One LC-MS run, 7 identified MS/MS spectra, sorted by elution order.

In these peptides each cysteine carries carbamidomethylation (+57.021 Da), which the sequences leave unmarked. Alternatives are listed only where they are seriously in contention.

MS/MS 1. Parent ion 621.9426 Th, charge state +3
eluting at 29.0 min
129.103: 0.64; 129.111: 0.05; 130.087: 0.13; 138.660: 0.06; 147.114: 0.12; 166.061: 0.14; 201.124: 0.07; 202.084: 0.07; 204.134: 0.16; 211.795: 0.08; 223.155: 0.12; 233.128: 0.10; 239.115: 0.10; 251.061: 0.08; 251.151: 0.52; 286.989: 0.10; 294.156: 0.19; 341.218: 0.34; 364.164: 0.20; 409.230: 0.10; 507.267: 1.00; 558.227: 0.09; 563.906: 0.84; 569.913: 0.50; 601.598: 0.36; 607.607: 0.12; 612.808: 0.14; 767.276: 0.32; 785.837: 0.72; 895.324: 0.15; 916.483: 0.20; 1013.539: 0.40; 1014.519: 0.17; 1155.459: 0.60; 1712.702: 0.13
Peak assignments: 147.114 [y1], 204.134 [y2], 364.164 [y3], 767.276 [y6], 895.324 [y7], 1155.459 [y9], 785.837 [y13++], 569.913 [y14+++], 294.156 [b2], 130.087 [y1-NH3], 129.103 [a1]
Proposed sequence: [Carbamyl]-IHTGEKPYQCNECGK
Confidence: 90%
Competing matches: [Carbamyl]-LHTGEKPYQCNECGK [10%]
Modifications: carbamylation on the N-terminus | Intensity explained: 41%

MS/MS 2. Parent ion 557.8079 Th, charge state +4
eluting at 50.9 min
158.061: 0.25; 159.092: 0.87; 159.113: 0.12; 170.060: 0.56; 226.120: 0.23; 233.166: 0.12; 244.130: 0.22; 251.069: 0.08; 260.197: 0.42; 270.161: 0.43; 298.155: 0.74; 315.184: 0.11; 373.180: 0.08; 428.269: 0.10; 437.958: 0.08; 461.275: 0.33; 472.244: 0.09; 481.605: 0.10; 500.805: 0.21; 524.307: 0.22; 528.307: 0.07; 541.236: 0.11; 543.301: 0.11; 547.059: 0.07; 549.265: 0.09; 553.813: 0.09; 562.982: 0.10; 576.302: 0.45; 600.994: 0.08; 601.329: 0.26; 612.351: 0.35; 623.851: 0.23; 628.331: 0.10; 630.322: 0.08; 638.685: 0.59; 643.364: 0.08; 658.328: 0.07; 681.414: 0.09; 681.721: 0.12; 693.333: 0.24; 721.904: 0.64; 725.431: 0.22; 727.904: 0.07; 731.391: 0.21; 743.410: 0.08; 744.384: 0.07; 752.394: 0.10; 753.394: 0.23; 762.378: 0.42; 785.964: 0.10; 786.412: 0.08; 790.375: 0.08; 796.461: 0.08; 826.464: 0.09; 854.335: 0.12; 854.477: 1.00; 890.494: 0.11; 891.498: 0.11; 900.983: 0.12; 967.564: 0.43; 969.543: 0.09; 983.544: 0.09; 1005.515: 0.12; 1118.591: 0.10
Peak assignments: 159.113 [y3++], 461.275 [y5], 576.302 [y6], 762.378 [y7], 890.494 [y8], 1005.515 [y9], 1118.591 [y10], 623.851 [y11++], 721.904 [y13++], 481.605 [y13+++], 785.964 [y14++], 524.307 [y14+++], 900.983 [y16++], 600.994 [y16+++], 638.685 [y17+++], 315.184 [b2], 428.269 [b3], 543.301 [b4], 658.328 [b5], 786.412 [b6], 612.351 [b10++], 744.384 [y7-H2O], 373.180 [y7-NH3++], 298.155 [b2-NH3], 743.410 [prec+++], 244.130 [DK internal], 472.244 [KIDD internal], 159.092 [immonium W], 891.498 [y8 isotope]
Proposed sequence: WKIDDKPVKIDKWDGSAVK
Confidence: 99%
Modifications: none | Intensity explained: 50%

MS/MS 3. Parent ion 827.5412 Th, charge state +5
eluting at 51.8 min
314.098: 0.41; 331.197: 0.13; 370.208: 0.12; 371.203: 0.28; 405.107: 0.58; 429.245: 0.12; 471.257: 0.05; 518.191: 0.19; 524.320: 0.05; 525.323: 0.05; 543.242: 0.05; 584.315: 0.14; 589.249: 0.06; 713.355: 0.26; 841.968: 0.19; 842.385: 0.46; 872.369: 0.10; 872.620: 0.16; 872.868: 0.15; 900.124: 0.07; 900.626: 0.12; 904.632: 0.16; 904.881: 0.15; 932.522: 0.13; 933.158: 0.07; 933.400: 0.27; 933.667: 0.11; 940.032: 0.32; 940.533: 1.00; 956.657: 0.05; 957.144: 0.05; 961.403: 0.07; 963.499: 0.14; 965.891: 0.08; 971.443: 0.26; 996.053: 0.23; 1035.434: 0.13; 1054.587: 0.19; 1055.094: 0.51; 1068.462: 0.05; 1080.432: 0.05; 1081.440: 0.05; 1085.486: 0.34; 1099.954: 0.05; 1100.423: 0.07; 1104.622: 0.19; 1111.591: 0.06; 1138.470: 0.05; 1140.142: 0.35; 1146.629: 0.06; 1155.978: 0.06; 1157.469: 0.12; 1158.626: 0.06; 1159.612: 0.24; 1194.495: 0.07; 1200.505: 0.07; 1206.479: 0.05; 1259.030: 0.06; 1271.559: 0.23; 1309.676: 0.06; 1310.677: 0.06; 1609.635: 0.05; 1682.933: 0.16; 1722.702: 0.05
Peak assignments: 371.203 [y3], 584.315 [y5], 713.355 [y6], 971.443 [y8], 1085.486 [y9], 543.242 [y9++], 1271.559 [y11], 405.107 [b3], 518.191 [b4], 1068.462 [y9-NH3], 1259.030 [y22-H2O++]
Proposed sequence: DCELENQEAHEQDGNDELKDSEEFGENEEENVHSK selected as M+1
Confidence: 85%
Modifications: only the fixed ones | Intensity explained: 24%

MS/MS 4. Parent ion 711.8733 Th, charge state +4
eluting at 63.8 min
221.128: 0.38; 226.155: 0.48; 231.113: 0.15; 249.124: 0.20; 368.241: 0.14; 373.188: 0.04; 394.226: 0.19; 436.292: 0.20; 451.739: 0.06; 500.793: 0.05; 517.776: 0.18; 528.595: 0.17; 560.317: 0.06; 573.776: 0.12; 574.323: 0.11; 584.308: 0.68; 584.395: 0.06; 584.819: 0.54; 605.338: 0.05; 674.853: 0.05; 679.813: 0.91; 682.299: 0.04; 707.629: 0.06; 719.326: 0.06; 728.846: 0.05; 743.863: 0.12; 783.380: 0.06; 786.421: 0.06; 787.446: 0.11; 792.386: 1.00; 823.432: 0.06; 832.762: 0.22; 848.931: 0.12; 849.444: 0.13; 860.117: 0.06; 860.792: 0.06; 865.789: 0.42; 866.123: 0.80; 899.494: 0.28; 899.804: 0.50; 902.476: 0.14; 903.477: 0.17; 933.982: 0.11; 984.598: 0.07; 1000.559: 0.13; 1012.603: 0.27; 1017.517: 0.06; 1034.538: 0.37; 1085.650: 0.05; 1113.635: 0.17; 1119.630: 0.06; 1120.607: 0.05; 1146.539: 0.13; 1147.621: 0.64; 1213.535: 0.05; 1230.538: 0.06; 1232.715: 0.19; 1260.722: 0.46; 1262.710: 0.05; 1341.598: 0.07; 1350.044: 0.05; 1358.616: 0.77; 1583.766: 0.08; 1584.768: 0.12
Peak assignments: 787.446 [y7], 394.226 [y7++], 902.476 [y8], 451.739 [y8++], 1146.539 [y10], 573.776 [y10++], 1358.616 [y12], 679.813 [y12++], 743.863 [y13++], 1583.766 [y14], 792.386 [y14++], 528.595 [y14+++], 848.931 [y15++], 933.982 [y17++], 832.762 [y22+++], 865.789 [y23+++], 674.853 [y24++++], 249.124 [b2], 605.338 [b5], 1034.538 [b9], 517.776 [b9++], 1147.621 [b10], 574.323 [b10++], 1260.722 [b11], 899.804 [b24+++], 1341.598 [y12-NH3], 783.380 [y14-H2O++], 231.113 [b2-H2O], 1017.517 [b9-NH3], 221.128 [a2], 1119.630 [a10], 1232.715 [a11], 226.155 [PK internal], 373.188 [PFQ internal], 436.292 [IPKP internal], 866.123 [y23+++ isotope], 903.477 [y8 isotope], 1584.768 [y14 isotope]
Proposed sequence: FTVTRPFQGLIPKPDEDDANRLGEK selected as M+1
Confidence: 90%
Modifications: none | Intensity explained: 75%

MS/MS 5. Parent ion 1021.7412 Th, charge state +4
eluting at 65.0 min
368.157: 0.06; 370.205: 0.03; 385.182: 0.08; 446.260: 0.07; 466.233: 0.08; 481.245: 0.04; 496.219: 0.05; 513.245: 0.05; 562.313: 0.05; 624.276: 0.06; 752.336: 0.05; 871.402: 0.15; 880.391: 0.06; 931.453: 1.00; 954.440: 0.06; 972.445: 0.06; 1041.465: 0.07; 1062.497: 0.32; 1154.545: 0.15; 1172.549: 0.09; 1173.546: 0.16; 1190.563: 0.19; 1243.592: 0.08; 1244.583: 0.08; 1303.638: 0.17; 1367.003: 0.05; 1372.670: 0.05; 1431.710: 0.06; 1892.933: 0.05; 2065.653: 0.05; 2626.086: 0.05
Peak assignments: 446.260 [y4], 931.453 [y8], 466.233 [y8++], 1062.497 [y9], 1190.563 [y10], 1303.638 [y11], 1431.710 [y12], 496.219 [b4], 871.402 [b7], 972.445 [b8], 1172.549 [b10], 1243.592 [b11], 1173.546 [y10-NH3], 954.440 [b8-H2O], 1041.465 [b9-H2O], 1154.545 [b10-H2O], 385.182 [QQQ internal], 513.245 [QQQQ internal]
Proposed sequence: TQHEEFVTSLAQQQQQQQQQQQQLQMPQMEAEVK selected as M+1
Confidence: 85%
Modifications: none | Intensity explained: 80%

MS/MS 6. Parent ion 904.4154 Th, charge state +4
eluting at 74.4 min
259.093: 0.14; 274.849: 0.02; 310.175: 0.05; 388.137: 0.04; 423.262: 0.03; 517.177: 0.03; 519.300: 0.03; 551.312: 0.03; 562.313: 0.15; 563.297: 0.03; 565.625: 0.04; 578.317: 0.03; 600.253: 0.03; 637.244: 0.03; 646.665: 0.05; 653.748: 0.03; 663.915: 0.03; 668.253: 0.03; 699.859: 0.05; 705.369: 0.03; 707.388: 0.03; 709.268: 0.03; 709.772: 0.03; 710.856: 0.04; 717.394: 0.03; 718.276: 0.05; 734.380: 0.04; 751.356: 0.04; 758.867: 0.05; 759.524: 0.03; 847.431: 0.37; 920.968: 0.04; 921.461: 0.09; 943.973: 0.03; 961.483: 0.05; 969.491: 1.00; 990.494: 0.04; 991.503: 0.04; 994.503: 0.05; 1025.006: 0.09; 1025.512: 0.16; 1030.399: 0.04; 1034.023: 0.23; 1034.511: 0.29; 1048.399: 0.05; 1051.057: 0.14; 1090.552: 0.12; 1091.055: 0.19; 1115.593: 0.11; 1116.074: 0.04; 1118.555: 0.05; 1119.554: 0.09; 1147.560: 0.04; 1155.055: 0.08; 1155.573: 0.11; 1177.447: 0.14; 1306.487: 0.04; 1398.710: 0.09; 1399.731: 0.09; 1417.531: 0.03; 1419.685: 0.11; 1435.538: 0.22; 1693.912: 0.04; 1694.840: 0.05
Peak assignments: 310.175 [y2], 423.262 [y3], 551.312 [y4], 734.380 [y11++], 847.431 [y13++], 920.968 [y14++], 969.491 [y15++], 646.665 [y15+++], 1034.023 [y16++], 1090.552 [y17++], 1155.055 [y18++], 1048.399 [b9], 1177.447 [b10], 1306.487 [b11], 653.748 [b11++], 1435.538 [b12], 718.276 [b12++], 1025.006 [y16-H2O++], 1025.512 [y16-NH3++], 1030.399 [b9-H2O], 1417.531 [b12-H2O], 709.268 [b12-H2O++], 259.093 [EE internal], 388.137 [EEE internal], 517.177 [EEEE internal], 709.772 [b12-H2O++ isotope], 1091.055 [y17++ isotope]
Proposed sequence: EKEDNSSEEEEEIEPFPEERENFLQQLYK
Confidence: 90%
Modifications: none | Intensity explained: 60%

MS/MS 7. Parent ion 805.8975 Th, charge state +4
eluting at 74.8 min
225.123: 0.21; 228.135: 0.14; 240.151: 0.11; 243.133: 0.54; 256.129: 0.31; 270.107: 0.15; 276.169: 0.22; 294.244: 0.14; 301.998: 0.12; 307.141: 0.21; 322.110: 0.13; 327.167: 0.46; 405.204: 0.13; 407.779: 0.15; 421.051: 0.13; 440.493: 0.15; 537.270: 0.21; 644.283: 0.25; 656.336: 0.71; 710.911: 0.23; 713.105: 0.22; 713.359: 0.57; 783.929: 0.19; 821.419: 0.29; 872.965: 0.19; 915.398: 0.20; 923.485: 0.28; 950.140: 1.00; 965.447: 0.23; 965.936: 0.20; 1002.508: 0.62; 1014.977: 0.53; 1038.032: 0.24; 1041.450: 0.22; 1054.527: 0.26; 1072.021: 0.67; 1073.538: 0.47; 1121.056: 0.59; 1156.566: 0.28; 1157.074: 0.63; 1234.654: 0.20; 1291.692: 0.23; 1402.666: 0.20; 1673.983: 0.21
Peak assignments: 307.141 [y2], 644.283 [y5], 965.447 [y15++], 1014.977 [y16++], 1121.056 [y18++], 1156.566 [y19++], 950.140 [y25+++], 243.133 [b2], 225.123 [b2-H2O], 270.107 [PGD internal], 537.270 [PGDGPI internal], 1157.074 [y19++ isotope]
Proposed sequence: ELEPGDGPIAVIVCPTRELCQQIHAECK selected as M+1
Confidence: 90%
Modifications: only the fixed ones | Intensity explained: 36%

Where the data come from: This one is from Homo sapiens. The sample: strain: U2OS; treatment: hydroxyurea; time: 2 h; extract: His10-SUMO-2 conjugate purification (denaturing). The digestion used trypsin. Ion dissociation was performed by HCD.